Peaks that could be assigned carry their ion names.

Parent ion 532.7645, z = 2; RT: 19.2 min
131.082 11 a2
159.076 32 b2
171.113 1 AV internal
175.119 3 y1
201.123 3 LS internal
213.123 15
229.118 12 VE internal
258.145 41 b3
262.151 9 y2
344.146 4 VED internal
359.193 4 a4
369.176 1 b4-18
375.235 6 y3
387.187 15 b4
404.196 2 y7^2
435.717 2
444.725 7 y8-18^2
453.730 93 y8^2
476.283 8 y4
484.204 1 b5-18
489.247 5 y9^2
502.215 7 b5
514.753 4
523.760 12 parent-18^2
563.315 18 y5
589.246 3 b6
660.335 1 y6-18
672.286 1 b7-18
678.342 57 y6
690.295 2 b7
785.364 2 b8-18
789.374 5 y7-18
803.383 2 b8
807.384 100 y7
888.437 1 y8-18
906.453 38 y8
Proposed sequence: SAVEDSTLSR
Match confidence: very high
Next best: n/a
Calculated monoisotopic mass: 1063.5146 Da
Precursor mass error: -0.1 ppm
Neutral mass: 1063.514 Da

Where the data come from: Recorded for this sample: run type: standard. Fragmentation type: HCD. Sample: chemically synthesised peptides.